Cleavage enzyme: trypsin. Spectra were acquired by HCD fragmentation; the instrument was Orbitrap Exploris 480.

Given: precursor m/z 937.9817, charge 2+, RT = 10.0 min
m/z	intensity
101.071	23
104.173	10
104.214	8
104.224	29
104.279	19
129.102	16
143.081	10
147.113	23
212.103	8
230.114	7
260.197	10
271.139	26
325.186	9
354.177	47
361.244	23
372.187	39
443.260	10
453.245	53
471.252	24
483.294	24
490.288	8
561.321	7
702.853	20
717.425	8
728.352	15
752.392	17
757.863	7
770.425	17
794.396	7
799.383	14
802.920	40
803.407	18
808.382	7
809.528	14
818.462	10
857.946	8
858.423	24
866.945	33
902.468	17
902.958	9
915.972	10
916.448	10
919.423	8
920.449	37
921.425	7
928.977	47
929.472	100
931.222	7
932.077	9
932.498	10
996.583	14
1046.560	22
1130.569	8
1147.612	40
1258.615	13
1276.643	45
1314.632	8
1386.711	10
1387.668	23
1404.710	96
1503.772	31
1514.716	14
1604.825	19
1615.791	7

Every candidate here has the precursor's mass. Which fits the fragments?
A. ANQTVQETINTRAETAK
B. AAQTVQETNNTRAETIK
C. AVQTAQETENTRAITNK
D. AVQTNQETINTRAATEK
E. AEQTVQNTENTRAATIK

The answer is B.

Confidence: very strong
Fragment annotation: 101.07 immonium Q, 129.10 y1-H2O, 143.08 b2, 147.11 y1, 212.10 int. QT-H2O, 230.11 int. QT, 260.20 y2, 271.14 b3, 354.18 b4-H2O, 361.24 y3, 372.19 b4, 443.26 a5, 453.25 b5-H2O, 471.25 b5, 490.29 y4, 561.32 y5, 702.85 y12^2+, 717.43 y6, 728.35 b7, 752.39 y13^2+, 757.86 b14^2+, 794.40 y14-NH3^2+, 799.38 b15-H2O^2+, 802.92 y14^2+, 808.38 b15^2+, 818.46 y7, 857.95 y15-H2O^2+, 858.42 y15-NH3^2+, 866.95 y15^2+, 902.47 y16^2+, 928.98 p-H2O^2+, 929.47 p-NH3^2+, 1046.56 y9, 1130.57 y10-NH3, 1147.61 y10, 1276.64 y11, 1314.63 b12, 1386.71 y12-H2O, 1387.67 y12-NH3, 1404.71 y12, 1503.77 y13, 1514.72 b14, 1604.83 y14, 1615.79 b15